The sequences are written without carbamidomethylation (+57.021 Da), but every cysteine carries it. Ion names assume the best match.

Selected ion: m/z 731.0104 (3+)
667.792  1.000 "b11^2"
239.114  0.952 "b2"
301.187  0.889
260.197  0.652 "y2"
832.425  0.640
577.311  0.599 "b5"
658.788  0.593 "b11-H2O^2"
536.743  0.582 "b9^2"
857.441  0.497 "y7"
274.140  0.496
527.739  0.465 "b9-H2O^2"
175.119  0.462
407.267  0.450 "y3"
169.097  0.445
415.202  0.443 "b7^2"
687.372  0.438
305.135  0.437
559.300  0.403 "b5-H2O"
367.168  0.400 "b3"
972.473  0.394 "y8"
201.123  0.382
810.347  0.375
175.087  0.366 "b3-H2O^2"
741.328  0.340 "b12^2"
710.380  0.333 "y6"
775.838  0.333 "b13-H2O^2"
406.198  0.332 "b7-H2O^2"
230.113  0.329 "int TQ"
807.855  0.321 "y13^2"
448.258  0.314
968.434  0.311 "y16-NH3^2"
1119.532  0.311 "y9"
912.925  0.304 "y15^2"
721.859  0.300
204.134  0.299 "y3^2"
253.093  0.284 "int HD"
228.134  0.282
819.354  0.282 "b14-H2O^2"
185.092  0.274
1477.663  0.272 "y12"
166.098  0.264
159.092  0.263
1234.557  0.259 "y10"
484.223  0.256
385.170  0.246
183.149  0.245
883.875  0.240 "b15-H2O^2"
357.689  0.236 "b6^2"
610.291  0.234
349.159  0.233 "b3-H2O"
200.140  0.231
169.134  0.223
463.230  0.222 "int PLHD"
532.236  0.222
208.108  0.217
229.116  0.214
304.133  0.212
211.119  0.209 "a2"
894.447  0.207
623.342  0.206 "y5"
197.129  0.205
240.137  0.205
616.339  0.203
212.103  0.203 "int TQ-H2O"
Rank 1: HTQPLHDQDFDFSSEFIK [99%]
Modified residues: none
Formula: C99H139N25O32
Calculated monoisotopic mass: 2190.0018 Da
Error: +3.5 ppm
Matched intensity: 59%
Bond coverage: 13 of 17
Source protein: Probable calcium-binding mitochondrial carrier K02F3.2 (K02F3.2, Q21153)
Residues: 158-175
Species: Caenorhabditis elegans
Observed mass: 2190.009 Da
Order not fixed by the main ion series: H1-T2, P4-L5, S14-E15, I17-K18

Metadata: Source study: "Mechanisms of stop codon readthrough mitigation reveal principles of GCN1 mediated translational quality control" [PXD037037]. Organisms in this study: Caenorhabditis elegans and Homo sapiens. Proteins were proteolysed with trypsin. Which instrument and fragmentation? Q Exactive HF and HCD.